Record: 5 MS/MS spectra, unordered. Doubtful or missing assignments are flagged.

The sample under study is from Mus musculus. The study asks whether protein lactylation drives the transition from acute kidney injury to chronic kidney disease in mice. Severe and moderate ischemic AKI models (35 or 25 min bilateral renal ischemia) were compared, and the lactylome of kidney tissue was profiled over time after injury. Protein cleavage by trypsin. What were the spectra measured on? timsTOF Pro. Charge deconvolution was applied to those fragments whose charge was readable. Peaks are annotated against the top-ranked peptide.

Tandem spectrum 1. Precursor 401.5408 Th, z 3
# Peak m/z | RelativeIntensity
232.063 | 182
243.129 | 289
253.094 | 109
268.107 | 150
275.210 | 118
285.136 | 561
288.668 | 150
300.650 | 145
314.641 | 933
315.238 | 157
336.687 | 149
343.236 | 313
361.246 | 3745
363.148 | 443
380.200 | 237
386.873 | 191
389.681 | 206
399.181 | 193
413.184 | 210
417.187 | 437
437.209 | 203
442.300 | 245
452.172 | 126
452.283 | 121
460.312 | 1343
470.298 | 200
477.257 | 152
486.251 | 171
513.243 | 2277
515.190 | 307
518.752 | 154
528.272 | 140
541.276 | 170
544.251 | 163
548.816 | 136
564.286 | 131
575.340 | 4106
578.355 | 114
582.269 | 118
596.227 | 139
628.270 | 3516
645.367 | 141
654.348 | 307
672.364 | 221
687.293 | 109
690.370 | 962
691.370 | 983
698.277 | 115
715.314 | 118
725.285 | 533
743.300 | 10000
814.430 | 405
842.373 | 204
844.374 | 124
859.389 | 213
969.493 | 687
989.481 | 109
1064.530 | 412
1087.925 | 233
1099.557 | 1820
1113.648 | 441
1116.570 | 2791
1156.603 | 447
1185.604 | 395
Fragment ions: y2 +K(hib)K at 361.25, y3 +V at 460.31, y4 +D at 575.34, y5 +D at 690.37, y8²⁺ +HDI at 528.27, b2 +FH at 285.14, b4 +DI at 513.24, b5 +D at 628.27, b5²⁺ at 314.64, b6 +D at 743.30, b7 +V at 842.37, y2-H2O at 343.24, y3-H2O at 442.30, y5-H2O at 672.36, y5-H2O²⁺ at 336.69, b6-H2O at 725.29, b6-H2O²⁺ at 363.15, int HD at 253.09
Proposed peptide: FHDIDDVK(hib)K
ID confidence: 0.75
Next best: FHDIDDVKK(hib) [0.10]
The fragments leave the site open.

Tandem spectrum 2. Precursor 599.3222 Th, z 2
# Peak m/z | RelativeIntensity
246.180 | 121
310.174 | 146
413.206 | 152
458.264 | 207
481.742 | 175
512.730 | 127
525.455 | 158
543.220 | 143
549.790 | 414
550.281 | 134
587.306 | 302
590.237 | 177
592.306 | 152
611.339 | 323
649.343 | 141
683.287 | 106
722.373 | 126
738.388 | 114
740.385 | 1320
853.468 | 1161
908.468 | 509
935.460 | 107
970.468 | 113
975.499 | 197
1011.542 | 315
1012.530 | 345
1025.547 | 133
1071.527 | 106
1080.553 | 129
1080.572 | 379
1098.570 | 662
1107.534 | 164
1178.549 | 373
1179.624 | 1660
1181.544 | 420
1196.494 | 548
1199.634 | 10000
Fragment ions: y2 +YK at 310.17, y4 +TK(lac) at 611.34, y5 +E at 740.39, y6 +L at 853.47, y8 +GT at 1011.54, y9 +S at 1098.57, y9²⁺ at 549.79, b5 at 458.26, b6 +E at 587.31, y5-H2O at 722.37, y9-H2O at 1080.55
Proposed peptide: VSGTLETK(lac)YK
ID confidence: 0.85
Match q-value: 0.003

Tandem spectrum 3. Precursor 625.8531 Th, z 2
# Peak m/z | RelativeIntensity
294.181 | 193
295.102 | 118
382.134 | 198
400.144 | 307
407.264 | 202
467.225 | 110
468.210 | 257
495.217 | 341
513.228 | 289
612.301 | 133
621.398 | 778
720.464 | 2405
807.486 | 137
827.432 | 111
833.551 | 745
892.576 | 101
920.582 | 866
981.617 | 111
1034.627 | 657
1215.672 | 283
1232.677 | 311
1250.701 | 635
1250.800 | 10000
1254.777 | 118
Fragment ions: y2 +FK at 294.18, y3 +I at 407.26, y4 +K(hib) at 621.40, y5 +V at 720.46, y6 +I at 833.55, y7 +S at 920.58, y8 +N at 1034.63, b4-H2O at 400.14, b5-H2O at 513.23, b6-H2O at 612.30, precursor at 1250.70
Proposed peptide: ESNSIVK(hib)IFK
ID confidence: 0.90
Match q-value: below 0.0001

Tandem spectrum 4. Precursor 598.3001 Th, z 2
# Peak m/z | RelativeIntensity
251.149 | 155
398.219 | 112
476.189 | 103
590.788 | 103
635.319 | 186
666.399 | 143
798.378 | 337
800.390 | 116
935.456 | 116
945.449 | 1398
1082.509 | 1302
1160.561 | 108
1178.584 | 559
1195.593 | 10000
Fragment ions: y4 at 635.32, y5 +Y at 798.38, y6 +F at 945.45, y7 +H at 1082.51, b2 +IH at 251.15, b3 +F at 398.22, precursor at 1195.59
Proposed peptide: IHFYC(cam)K(hib)NK
ID confidence: 0.90
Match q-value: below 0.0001

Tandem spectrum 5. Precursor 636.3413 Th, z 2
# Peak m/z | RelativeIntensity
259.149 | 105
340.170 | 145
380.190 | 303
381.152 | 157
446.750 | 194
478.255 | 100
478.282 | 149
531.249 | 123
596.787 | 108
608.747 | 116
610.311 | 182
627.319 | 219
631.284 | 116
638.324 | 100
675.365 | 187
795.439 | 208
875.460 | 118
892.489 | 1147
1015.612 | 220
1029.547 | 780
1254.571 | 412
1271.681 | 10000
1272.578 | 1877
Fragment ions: y6 at 795.44, y7 +P at 892.49, y7²⁺ at 446.75, y8 +H at 1029.55, b3 +LEH at 380.19, y7-NH3 at 875.46, precursor at 1271.68
Proposed peptide: LEHPSATK(hib)FR
ID confidence: 0.35